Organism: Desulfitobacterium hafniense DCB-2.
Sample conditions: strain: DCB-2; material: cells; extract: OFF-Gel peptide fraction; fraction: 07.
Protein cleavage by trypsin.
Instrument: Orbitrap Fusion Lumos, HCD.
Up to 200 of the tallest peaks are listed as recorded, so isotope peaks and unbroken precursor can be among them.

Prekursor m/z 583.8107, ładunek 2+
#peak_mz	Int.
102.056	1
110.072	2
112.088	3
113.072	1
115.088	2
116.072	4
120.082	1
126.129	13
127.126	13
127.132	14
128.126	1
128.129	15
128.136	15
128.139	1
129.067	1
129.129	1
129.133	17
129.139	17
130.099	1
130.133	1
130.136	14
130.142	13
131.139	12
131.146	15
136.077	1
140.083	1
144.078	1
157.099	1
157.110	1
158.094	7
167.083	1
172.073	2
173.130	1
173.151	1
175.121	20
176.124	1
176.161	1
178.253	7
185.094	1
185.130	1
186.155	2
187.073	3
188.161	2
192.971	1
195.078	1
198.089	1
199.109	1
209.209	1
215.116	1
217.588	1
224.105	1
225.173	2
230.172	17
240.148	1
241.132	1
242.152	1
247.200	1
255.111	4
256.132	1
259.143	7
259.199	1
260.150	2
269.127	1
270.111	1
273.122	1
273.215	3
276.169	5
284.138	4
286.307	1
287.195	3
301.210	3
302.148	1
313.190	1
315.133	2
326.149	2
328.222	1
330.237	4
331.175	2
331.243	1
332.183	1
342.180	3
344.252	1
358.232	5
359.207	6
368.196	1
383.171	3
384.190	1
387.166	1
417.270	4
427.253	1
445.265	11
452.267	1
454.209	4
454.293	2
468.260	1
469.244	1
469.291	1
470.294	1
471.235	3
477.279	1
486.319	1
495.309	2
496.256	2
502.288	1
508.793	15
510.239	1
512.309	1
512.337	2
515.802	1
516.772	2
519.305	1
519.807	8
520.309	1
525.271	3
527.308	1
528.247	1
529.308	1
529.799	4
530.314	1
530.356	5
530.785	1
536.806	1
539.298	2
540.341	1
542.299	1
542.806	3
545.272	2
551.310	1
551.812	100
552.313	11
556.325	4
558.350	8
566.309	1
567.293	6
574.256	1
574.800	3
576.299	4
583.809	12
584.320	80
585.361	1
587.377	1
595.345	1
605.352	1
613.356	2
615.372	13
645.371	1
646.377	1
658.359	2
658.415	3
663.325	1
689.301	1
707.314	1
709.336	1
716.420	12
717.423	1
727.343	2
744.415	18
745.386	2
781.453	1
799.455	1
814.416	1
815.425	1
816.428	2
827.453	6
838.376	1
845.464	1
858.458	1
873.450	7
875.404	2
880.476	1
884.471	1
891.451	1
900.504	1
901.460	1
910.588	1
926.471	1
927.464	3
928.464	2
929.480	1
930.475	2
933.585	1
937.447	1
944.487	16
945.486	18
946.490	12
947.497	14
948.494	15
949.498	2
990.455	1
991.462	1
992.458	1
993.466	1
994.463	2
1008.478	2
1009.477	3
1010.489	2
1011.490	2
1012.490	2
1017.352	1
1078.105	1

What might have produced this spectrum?
(+229.16)-GASLGEM(+15.99)TR (prob. 0.99)

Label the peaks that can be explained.
551.812 -> p-CH4SO²⁺ | 175.121 -> y1 | 744.415 -> b6 | 129.133 -> reporter | 230.172 -> tag ion | 129.139 -> reporter | 128.136 -> reporter | 128.129 -> reporter | 131.146 -> reporter | 127.132 -> reporter | 130.136 -> reporter | 127.126 -> reporter | 130.142 -> reporter | 615.372 -> b5 | 126.129 -> reporter | 716.420 -> a6 | 583.809 -> p²⁺ | 131.139 -> reporter | 552.313 -> p-CH4SO²⁺ iso1 | 445.265 -> b3 | 558.350 -> b4 | 259.143 -> y2-NH3 | 873.450 -> b7-H2O | 158.094 -> y1-NH3 | 359.207 -> y3-CH4SO | 827.453 -> b7-CH4SO | 358.232 -> b2 | 276.169 -> y2 | 530.356 -> a4 | 417.270 -> a3 | 330.237 -> a2 | 574.800 -> p-H2O²⁺ | 287.195 -> b1 | 112.088 -> immonium R-NH3 | 545.272 -> y5-CH4SO | 816.428 -> y8-CH4SO | 745.386 -> y7-CH4SO | 658.359 -> y6-CH4SO | 102.056 -> immonium E | 157.110 -> y1-H2O | 717.423 -> a6 iso1 | 128.126 -> reporter | 128.139 -> reporter | 891.451 -> b7 | 331.243 -> a2 iso1 | 587.377 -> a5 | 176.124 -> y1 iso1 | 130.133 -> reporter | 259.199 -> a1 | 540.341 -> b4-H2O | 427.253 -> b3-H2O | 129.129 -> reporter

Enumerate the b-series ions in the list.
b1, b2, b3, b4, b5, b6 and b7.